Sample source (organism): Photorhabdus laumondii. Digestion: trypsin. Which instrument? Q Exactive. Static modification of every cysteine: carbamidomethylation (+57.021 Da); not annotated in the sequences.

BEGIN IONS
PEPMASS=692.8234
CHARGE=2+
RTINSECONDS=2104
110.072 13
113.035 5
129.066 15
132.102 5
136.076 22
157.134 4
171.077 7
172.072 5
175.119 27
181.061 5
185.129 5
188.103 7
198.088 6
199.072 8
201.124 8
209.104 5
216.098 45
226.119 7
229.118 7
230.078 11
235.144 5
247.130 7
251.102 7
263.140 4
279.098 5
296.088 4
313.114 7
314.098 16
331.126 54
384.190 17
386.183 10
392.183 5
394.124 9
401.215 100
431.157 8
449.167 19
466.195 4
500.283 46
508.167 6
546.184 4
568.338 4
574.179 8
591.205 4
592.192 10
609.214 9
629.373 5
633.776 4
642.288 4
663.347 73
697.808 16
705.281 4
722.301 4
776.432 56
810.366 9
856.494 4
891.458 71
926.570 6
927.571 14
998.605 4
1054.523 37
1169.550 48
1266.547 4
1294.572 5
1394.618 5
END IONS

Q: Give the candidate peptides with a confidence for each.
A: {"TNDYDLYVPER": "almost certain"}

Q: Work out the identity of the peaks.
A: 136.076 [imm. Y] | 175.119 [y1] | 188.103 [a2] | 198.088 [b2-18] | 199.072 [b2-17] | 201.124 [internal DL-28] | 216.098 [b2] | 229.118 [internal DL] | 230.078 [internal ND] | 235.144 [internal YV-28] | 251.102 [internal DY-28] | 263.140 [internal YV] | 279.098 [internal DY] | 313.114 [b3-18] | 314.098 [b3-17] | 331.126 [b3] | 384.190 [y3-17] | 392.183 [internal YDL] | 394.124 [internal DYD] | 401.215 [y3] | 500.283 [y4] | 508.167 [internal NDYD] | 591.205 [b5-18] | 592.192 [b5-17] | 609.214 [b5] | 663.347 [y5] | 705.281 [b6-17] | 722.301 [b6] | 776.432 [y6] | 891.458 [y7] | 1054.523 [y8] | 1169.550 [y9]

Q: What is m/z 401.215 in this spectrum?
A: The peak at m/z 401.215 belongs to y3, i.e. the last 3 residues (PER), charge 1+.